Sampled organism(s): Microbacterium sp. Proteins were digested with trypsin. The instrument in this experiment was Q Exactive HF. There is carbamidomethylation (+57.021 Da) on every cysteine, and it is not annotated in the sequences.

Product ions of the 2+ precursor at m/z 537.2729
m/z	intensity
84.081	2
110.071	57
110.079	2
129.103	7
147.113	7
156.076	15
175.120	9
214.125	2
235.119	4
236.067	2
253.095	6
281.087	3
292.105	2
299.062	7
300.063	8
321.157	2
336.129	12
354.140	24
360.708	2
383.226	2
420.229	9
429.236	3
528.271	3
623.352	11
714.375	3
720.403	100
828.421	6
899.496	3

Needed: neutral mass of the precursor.
Result 1072.531 Da; calc: (m/z − 1.00728) × 2.

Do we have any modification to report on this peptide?
Modifications to report: none.

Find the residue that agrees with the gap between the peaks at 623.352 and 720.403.
The interval measures 97.051 and matches proline (P), residue mass 97.053.

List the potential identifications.
TDHPSVVYR, secure

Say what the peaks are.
{"y6": 720.403, "imm H": 110.071, "b3": 354.140, "b3-H2O": 336.129, "y5": 623.352, "y3-NH3": 420.229, "y1": 175.120, "internal DH": 253.095, "internal HP": 235.119, "precursor-H2O++": 528.271, "y7++": 429.236, "y6++": 360.708, "y2-NH3": 321.157}

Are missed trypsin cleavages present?
There are none.